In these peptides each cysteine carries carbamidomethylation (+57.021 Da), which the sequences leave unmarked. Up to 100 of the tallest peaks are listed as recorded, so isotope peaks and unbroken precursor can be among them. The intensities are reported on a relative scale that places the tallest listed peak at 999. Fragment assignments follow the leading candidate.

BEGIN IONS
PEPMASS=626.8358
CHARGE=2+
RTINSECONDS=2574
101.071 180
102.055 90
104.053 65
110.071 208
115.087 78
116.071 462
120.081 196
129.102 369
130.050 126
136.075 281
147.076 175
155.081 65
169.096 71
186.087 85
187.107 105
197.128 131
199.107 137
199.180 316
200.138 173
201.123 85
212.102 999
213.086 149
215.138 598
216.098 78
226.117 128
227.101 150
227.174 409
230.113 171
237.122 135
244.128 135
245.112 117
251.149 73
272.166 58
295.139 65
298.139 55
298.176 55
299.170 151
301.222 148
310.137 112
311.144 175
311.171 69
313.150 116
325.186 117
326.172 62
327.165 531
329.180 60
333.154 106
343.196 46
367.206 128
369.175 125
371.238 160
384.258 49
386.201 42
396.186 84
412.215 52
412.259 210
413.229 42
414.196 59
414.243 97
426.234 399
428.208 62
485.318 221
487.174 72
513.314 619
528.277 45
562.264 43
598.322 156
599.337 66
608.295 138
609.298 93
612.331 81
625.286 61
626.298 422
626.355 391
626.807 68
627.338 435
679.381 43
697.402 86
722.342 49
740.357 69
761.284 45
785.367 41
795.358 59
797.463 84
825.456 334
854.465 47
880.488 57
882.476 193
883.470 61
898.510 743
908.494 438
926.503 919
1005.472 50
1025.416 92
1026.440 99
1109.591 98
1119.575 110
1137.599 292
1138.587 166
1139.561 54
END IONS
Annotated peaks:
mz,ion
116.071,y1
230.113,y2
327.165,y3
428.208,y4
740.357,y7
414.243,b4
513.314,b5
697.402,b7
825.456,b8
413.229,b8(2+)
926.503,b9
1137.599,b11
212.102,y2-H2O
213.086,y2-NH3
310.137,y3-NH3
722.342,y7-H2O
679.381,b7-H2O
908.494,b9-H2O
1119.575,b11-H2O
485.318,a5
797.463,a8
898.510,a9
295.139,int(PSQ-H2O)
313.150,int(PSQ)
412.215,int(VPSQ)
414.196,int(PSQT)
101.071,immonium Q
Candidate peptides:
1) VRTGVPSQTPNP, probability 99%
Elemental formula: C53H89N17O18
Error: -0.1 ppm
Intensity explained: 42%
Protein match: Mucin-13 (Muc13, P19467)
Location: 550-561
Taxon: Mus musculus
Neutral mass: 1251.657 Da
Order not fixed by the main ion series: V1-G4, P6-S7

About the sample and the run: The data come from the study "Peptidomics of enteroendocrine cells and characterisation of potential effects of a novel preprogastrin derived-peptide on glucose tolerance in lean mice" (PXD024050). Organism of origin: Mus musculus. Enzyme field: none; sample not digested. The instrument was Q Exactive.